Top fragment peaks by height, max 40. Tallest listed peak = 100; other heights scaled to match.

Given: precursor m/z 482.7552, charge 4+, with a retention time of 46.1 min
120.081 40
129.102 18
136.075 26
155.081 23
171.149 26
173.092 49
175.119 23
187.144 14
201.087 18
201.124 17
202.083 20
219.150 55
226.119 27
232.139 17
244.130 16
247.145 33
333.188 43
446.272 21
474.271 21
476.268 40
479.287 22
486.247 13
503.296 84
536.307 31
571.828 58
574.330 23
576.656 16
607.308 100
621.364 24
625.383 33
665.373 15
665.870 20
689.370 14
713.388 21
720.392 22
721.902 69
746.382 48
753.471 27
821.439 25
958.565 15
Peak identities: {"y1": 175.12, "y5": 625.38, "y6": 753.47, "y8^2": 479.29, "y9^2": 536.31, "y10^2": 571.83, "y11^2": 621.36, "y13^2": 721.90, "y16^3": 576.66, "b2": 201.09, "y13-NH3^2": 713.39, "a2": 173.09, "immonium F": 120.08}
Shortlist: {"AEGDISNVANGFKSHLIR": "99%"}
Modified residues: none; Elemental formula: C83H134N26O27; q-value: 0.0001; From protein: Ataxin-10 (ATXN10, Q9UBB4); Measured neutral mass: 1926.992 Da; Order not shown by the fragments: A1-E2, G3-I5, S6-N7, G11-F12, S14-I17
Looks chimeric with: AATLMMLGR, charge 2, m/z 482.26; its peaks: y2 232.14, b3 244.13, y4 476.27, y5 607.31, y6 720.39, y7 821.44

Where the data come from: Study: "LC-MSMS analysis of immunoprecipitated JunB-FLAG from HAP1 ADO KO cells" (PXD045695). Source species: Homo sapiens. Flag-Trap immunoprecipitation of JUNB-FLAG, on-bead reduction (DTT), alkylation (chloroacetamide), overnight Arg-C digestion, C18 desalting; nanoLC (Ultimate 3000, EASY-spray) coupled to Orbitrap Eclipse, label-free DDA. Instrument and fragmentation method: Orbitrap Eclipse, HCD.